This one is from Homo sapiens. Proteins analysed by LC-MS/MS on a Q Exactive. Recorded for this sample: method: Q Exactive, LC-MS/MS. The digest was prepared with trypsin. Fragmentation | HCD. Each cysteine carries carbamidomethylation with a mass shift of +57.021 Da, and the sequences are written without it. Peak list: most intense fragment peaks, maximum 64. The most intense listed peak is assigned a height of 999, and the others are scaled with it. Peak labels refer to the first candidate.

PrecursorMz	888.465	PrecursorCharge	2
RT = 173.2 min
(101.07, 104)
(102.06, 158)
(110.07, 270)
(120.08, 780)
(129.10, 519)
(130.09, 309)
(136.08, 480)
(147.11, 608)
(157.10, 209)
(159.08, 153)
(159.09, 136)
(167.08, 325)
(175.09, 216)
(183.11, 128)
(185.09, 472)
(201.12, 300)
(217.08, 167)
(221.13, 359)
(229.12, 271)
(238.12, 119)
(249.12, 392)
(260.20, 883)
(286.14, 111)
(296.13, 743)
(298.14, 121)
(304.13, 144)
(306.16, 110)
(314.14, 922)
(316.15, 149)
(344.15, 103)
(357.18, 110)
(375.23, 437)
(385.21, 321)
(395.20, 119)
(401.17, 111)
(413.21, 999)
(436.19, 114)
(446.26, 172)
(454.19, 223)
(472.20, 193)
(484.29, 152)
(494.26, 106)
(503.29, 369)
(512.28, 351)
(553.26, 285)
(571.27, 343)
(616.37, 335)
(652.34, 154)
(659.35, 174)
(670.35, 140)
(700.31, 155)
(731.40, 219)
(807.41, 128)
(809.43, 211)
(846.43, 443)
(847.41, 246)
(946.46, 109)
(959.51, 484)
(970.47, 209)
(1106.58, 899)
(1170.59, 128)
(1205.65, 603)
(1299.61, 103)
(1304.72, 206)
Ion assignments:
102.06	imm. E
120.08	imm. F
129.10	y1-H2O+
130.09	y1-NH3+
147.11	y1+
157.10	internal SP-CO
159.08	b2+
167.08	internal SP-H2O
185.09	internal SP
201.12	internal EV-CO
217.08	internal SE
229.12	internal EV
238.12	b3-H2O+
260.20	y2+
286.14	internal DIG
296.13	internal PSE-H2O
298.14	internal SEV-H2O
314.14	internal PSE
316.15	internal SEV
344.15	internal LDD
357.18	internal DIGA
375.23	y3+
401.17	internal SPSE
413.21	internal PSEV
446.26	y4+
454.19	b5-H2O+
472.20	b5+
503.29	y5+
512.28	internal PSEVV
553.26	b6-H2O+
571.27	b6+
616.37	y6+
652.34	b7-H2O+
659.35	internal PSEVVF
670.35	b7+
731.40	y7+
809.43	y15++
846.43	y8+
959.51	y9+
1106.58	y10+
1205.65	y11+
1304.72	y12+
Proposed sequence: ASPSEVVFLDDIGAN(+0.98)LK 0.99
Explained intensity: 78% | Backbone bonds with an ion: 13 of 16 | Source protein: Bifunctional epoxide hydrolase 2 (EPHX2, P34913) | Protein positions: 175-191 | Species: Homo sapiens | Order not fixed by the main ion series: A1-S2, P3-E5